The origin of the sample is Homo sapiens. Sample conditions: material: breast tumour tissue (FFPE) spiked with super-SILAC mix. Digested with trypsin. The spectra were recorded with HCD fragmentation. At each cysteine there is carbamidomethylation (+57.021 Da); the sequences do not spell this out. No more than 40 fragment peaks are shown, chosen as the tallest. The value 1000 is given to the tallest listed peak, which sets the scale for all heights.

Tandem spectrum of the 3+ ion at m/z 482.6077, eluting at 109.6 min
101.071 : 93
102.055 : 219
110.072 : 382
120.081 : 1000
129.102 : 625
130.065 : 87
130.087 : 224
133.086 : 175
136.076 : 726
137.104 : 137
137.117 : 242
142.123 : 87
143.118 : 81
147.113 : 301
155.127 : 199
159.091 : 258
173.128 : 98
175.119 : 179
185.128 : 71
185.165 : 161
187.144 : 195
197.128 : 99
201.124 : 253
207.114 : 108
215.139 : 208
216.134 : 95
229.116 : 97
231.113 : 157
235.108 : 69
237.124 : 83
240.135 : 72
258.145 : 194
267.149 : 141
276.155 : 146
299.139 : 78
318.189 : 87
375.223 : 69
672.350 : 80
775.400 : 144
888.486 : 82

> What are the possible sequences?
LTQSKIWDVVEK [secure, 99%]

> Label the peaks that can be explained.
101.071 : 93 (immonium Q)
102.055 : 219 (immonium E)
110.072 : 382 (unknown)
120.081 : 1000 (unknown)
129.102 : 625 (y(1)-H2O+)
130.065 : 87 (unknown)
130.087 : 224 (y(1)-NH3+)
133.086 : 175 (unknown)
136.076 : 726 (unknown)
137.104 : 137 (unknown)
137.117 : 242 (unknown)
142.123 : 87 (unknown)
143.118 : 81 (unknown)
147.113 : 301 (y(1)+)
155.127 : 199 (unknown)
159.091 : 258 (immonium W)
173.128 : 98 (unknown)
175.119 : 179 (unknown)
185.128 : 71 (unknown)
185.165 : 161 (unknown)
187.144 : 195 (a(2)+)
197.128 : 99 (b(2)-H2O+)
201.124 : 253 (unknown)
207.114 : 108 (unknown)
215.139 : 208 (b(2)+)
216.134 : 95 (unknown)
229.116 : 97 (unknown)
231.113 : 157 (unknown)
235.108 : 69 (unknown)
237.124 : 83 (unknown)
240.135 : 72 (unknown)
258.145 : 194 (y(2)-H2O+)
267.149 : 141 (unknown)
276.155 : 146 (y(2)+)
299.139 : 78 (unknown)
318.189 : 87 (unknown)
375.223 : 69 (y(3)+)
672.350 : 80 (unknown)
775.400 : 144 (y(6)+)
888.486 : 82 (y(7)+)

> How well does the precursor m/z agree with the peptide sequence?
The theoretical m/z is 482.6048, which gives an error of +6.0 ppm.